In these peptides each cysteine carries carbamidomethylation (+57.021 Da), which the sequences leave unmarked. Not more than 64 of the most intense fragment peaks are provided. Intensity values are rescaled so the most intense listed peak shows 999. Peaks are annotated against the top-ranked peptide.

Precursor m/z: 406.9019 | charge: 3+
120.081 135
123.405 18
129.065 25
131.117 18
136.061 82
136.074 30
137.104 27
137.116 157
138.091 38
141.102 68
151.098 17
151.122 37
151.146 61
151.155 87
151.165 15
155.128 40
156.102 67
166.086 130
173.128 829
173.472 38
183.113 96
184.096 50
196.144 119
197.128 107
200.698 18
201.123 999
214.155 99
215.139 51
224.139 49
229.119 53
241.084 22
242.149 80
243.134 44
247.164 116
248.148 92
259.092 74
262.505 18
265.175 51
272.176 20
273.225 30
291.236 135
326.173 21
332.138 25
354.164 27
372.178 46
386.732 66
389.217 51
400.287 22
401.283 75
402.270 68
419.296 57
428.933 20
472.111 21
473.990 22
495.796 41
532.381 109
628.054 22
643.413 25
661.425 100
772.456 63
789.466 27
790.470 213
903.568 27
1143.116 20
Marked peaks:
137.12  y1-H2O
155.13  y1
201.12  a2
229.12  b2
273.23  y2-H2O
291.24  y2
354.16  internal-LEE-H2O
372.18  internal-LEE
386.73  y6-H2O^2
401.28  y3-H2O
402.27  y3-NH3
419.30  y3
495.80  y8^2
532.38  y4
643.41  y5-H2O
661.43  y5
772.46  y6-H2O
790.47  y6
Candidate sequences:
* DLSLEEIQK[Label:13C(6)15N(2)]K[Label:13C(6)15N(2)] 0.99
PTMs: a heavy SILAC label on K9 and a heavy SILAC label on K10
Calculated mass: 1217.6838 Da
Error: +0.0 ppm
Backbone bonds with an ion: 7 of 9
Precursor neutral mass: 1217.684 Da

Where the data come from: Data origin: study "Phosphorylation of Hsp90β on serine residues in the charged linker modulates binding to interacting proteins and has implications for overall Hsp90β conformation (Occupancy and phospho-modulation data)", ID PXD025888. Species: Homo sapiens. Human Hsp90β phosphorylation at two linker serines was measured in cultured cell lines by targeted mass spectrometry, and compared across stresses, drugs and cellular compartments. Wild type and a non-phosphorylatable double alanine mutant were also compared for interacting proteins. MS used: Orbitrap Fusion.